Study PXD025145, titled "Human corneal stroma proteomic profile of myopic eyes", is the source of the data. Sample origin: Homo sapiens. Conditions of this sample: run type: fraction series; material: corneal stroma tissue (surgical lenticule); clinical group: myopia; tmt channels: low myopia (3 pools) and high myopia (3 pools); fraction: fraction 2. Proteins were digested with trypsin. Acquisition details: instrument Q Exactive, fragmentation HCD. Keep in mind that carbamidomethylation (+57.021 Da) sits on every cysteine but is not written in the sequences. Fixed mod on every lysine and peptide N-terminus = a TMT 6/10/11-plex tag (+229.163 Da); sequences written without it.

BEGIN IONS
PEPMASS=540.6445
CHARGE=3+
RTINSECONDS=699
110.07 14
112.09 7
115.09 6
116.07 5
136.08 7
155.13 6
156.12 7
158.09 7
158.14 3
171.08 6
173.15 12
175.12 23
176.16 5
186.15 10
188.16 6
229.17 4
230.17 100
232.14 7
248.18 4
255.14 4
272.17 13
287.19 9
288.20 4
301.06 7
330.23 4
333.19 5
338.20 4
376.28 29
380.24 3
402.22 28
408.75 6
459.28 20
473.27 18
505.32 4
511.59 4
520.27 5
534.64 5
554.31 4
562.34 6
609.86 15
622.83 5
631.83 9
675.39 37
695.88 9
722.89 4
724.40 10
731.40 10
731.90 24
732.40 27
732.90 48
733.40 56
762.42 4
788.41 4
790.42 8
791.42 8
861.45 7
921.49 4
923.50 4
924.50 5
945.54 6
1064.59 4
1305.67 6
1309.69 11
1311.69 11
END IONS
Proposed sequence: GDKGEP[Oxidation]GEK, probability 90%
Elemental formula: C61[13C]12H121N14[15N]3O23
Monoisotopic mass: 1618.9135 Da
Intensity explained: 37%
Bond coverage: 8 of 8
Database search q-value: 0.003
Protein: Collagen alpha-2(I) chain (COL1A2, P08123)
Residues: 1006-1014
Precursor neutral mass: 1618.912 Da
Fragment assignments: 230.17 is cleaved tag | 287.19 is b1 | 338.20 is y4(2+) | 376.28 is y1 | 380.24 is b3(2+) | 402.22 is b2 | 408.75 is b4(2+) | 473.27 is b5(2+) | 505.32 is y2 | 534.64 is p-H2O(3+) | 562.34 is y3 | 609.86 is y7(2+) | 622.83 is b8(2+) | 675.39 is y4 | 861.45 is y6 | 945.54 is b5